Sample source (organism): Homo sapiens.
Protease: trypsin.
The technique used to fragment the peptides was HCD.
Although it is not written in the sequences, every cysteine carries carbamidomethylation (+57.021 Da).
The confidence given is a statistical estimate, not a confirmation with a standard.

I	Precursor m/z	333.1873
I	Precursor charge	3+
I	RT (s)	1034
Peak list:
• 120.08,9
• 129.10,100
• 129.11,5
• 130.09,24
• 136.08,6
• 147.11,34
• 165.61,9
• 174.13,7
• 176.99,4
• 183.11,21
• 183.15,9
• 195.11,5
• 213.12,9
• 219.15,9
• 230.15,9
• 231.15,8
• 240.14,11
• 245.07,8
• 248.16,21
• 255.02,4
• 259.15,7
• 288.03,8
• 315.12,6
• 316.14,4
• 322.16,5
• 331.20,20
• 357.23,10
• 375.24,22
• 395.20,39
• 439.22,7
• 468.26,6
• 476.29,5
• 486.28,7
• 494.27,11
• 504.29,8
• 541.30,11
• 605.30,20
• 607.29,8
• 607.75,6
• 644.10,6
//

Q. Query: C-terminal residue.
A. Lysine, K.

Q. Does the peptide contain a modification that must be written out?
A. Yes. Modification entry: oxidation on M6.

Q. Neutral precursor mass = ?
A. In daltons, 996.540, from (m/z − 1.00728) × 3.

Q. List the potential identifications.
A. KFVEVM[Oxidation]TK, near certain

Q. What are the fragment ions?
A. F immonium 120.08 | y1-H2O 129.10 | y1-NH3 130.09 | y1 147.11 | y2-H2O 230.15 | y2 248.16 | b2-NH3 259.15 | y3-CH4SO 331.20 | b3-H2O 357.23 | b3 375.24 | y3 395.20 | a4 476.29 | b4-H2O 486.28 | y4 494.27 | b4 504.29 | y5-H2O 605.30